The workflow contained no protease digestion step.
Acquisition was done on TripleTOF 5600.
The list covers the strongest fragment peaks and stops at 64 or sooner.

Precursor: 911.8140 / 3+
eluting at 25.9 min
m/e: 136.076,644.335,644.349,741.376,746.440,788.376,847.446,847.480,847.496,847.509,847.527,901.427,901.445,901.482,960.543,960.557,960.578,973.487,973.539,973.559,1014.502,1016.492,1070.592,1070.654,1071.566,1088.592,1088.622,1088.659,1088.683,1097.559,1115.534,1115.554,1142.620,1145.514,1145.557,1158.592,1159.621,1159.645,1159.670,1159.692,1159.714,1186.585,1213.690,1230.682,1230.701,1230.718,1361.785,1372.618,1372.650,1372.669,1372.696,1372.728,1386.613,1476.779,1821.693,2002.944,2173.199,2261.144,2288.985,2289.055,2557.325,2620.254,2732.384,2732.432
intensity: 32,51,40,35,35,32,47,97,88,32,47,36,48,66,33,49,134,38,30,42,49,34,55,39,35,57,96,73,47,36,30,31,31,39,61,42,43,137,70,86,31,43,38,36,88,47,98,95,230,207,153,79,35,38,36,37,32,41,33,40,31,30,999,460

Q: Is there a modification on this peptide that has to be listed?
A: The answer is no.

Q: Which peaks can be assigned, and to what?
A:
746.440 y5
847.480 y6
960.557 y7
1088.622 y8
1159.670 y9
1230.701 y10
1361.785 y11
1476.779 y12
2620.254 y22
741.376 b6
1014.502 b8
1115.554 b9
1186.585 b10
1372.650 b12
1070.592 y8-H2O
1071.566 y8-NH3
1142.620 y9-NH3
1213.690 y10-NH3
1097.559 b9-H2O
1158.592 a10

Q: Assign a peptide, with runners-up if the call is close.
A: LNEDLRSWTAADMAAQITKRKWE, probability 0.99

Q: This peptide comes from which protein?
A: HLA class I histocompatibility antigen, A alpha chain (HLA-A, P04439), residues 150 to 172; it is shared, with other genes numbering 1.

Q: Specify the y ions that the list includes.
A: y5, y6, y7, y8, y9, y10, y11, y12 and y22.

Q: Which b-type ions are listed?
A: b6, b8, b9, b10 and b12.